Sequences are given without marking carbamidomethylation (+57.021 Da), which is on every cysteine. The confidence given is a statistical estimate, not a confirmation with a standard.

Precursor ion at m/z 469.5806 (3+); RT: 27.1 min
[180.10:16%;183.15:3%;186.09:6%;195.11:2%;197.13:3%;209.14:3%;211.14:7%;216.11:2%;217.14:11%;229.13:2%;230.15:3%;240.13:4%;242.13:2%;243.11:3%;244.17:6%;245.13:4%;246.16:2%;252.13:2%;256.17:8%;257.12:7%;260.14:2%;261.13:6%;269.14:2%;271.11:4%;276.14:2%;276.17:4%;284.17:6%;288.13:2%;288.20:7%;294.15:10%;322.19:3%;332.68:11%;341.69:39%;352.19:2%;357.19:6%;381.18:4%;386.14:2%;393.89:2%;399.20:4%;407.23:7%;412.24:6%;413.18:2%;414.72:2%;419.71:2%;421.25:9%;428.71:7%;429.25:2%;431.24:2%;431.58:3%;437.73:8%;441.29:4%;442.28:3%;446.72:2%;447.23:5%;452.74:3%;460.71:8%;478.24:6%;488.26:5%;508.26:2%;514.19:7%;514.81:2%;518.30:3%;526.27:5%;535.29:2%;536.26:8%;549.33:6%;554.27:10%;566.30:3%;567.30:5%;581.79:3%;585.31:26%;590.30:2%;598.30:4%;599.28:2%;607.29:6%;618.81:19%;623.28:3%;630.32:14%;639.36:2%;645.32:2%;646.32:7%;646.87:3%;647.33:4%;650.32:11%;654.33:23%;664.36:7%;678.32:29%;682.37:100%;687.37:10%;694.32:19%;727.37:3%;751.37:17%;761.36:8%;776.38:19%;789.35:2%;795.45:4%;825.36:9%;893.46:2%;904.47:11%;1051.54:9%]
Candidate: VAGQFKEETELR - 99%
Calculated monoisotopic mass: 1405.7201 Da
Error: -0.1 ppm
Explained intensity: 14%
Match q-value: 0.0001
Source protein: E3 ubiquitin-protein ligase PEP5 (CTHT_0015500, G0S204)
Residues: 862-873
Precursor neutral mass: 1405.720 Da
Residues whose order the peaks leave open: G3-Q4, T9-E10, L11-R12
Fragment ions: y2+ +LR 288.20, y4+ +TE 518.30, y5+ +E 647.33, y6+ +E 776.38, y7+ +K 904.47, y7++ 452.74, y8+ +F 1051.54, y8++ 526.27, y10++ +GQ 618.81, y11++ +A 654.33, y9-NH3++ 581.79
Probable second peptide in the scan: AAIPPGFHK, charge 2, m/z 469.27; its peaks: b3+ 256.17, y2+ 284.17, y3+ 431.24, y4+ 488.26, y5+ 585.31, y6+ 682.37, y7+ 795.45

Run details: Sample origin: Thermochaetoides thermophila. The sample: material: purified mitochondrial complex I. Proteolysis: trypsin. Fragment spectra were generated by HCD and measured on Orbitrap Fusion Lumos.